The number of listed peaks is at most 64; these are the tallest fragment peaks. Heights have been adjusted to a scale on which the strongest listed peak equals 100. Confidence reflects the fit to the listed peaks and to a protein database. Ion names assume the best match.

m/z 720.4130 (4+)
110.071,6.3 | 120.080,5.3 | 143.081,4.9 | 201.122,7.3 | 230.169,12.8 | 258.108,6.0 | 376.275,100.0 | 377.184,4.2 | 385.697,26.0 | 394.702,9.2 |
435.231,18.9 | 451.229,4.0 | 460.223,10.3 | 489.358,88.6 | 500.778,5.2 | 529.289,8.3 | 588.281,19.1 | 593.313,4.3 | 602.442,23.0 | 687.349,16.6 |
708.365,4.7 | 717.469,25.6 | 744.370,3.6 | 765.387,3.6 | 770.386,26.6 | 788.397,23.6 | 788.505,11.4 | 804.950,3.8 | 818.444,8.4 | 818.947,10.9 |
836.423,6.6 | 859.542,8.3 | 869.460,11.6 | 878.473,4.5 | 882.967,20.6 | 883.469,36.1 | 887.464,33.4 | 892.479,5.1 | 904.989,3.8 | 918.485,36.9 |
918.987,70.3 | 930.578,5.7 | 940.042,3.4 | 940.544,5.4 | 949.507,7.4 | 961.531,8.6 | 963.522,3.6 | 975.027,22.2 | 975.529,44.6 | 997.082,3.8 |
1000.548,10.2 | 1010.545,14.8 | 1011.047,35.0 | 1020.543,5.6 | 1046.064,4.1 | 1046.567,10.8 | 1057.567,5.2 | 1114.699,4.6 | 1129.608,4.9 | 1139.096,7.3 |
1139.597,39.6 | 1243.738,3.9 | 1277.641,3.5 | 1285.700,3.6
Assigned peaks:
mz,ion
376.28,y1 +K(tmt)
489.36,y2 +L
602.44,y3 +L
717.47,y4 +D
788.51,y5 +A
859.54,y6 +A
930.58,y7 +A
1114.70,y9 +AL
1243.74,y10 +E
940.04,y17(2+)
460.22,b2 +(tmt)-DD
588.28,b3 +Q
687.35,b4 +V
788.40,b5 +T
887.46,b6 +V
1000.55,b7 +I
1057.57,b8 +G
818.44,b14(2+)
882.97,b15(2+) +E
918.49,b16(2+) +A
975.03,b17(2+) +L
1010.55,b18(2+) +A
1046.06,b19(2+) +A
1139.10,b21(2+) +AD
770.39,b5-H2O
869.46,b6-H2O
143.08,AA internal
201.12,VT internal
258.11,AAD internal
451.23,LHEA internal
110.07,immonium H
230.17,intact tag
818.95,b14(2+) iso1
883.47,b15(2+) iso1
918.99,b16(2+) iso1
940.54,y17(2+) iso1
975.53,b17(2+) iso1
1011.05,b18(2+) iso1
First choice: (tmt)-DDQVTVIGAGVTLHEALAAADLLK(tmt)
Confidence in the match: 99%
Mods: a TMT 6/10/11-plex tag on the N-terminus and a TMT 6/10/11-plex tag on K24
Elemental formula: C122[13C]8H218N30[15N]2O40
Precursor mass error: +0.4 ppm
Explained intensity: 79%
Bonds covered: 17 of 23
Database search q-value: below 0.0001
Protein match: Transketolase (TKT, A0ABI7YVR3)
Organism: Felis catus
Measured neutral mass: 2877.623 Da
Residues the ladder does not order: D1-D2, A9-H14

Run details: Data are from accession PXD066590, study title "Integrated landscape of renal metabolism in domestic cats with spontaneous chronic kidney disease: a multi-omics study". The analysed material came from Felis catus. The sample: material: kidney cortex. Peptides were produced with trypsin as the protease. Instrument of acquisition: Orbitrap Fusion Lumos.